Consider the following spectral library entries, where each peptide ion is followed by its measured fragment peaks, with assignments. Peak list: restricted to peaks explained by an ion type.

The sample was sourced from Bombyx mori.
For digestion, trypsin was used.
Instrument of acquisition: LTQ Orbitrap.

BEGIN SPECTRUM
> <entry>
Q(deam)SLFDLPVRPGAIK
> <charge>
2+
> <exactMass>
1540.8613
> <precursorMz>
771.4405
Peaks
376.187, 0.07 [internal-LFD];
419.270, 0.04 [y8++];
459.225, 0.06 [b4-H2O+];
475.811, 0.34 [y9++];
485.309, 0.11 [y5+];
533.327, 0.04 [y10++];
574.252, 0.19 [b5-H2O+];
592.263, 0.06 [b5+];
606.859, 0.08 [y11++];
641.411, 0.14 [y6+];
663.400, 0.07 [y12++];
687.337, 0.08 [b6-H2O+];
705.351, 0.05 [b6+];
706.920, 0.08 [y13++];
837.532, 1.00 [y8+];
950.617, 0.43 [y9+];
1039.557, 0.05 [b9-H2O+];
1057.571, 0.13 [b9+];
1065.645, 0.16 [y10+];
1212.706, 0.06 [y11+];
1264.681, 0.04 [b12-H2O+];
1377.756, 0.05 [b13-H2O+];
1395.769, 0.08 [b13+]
END SPECTRUM
Estimated probability: 99%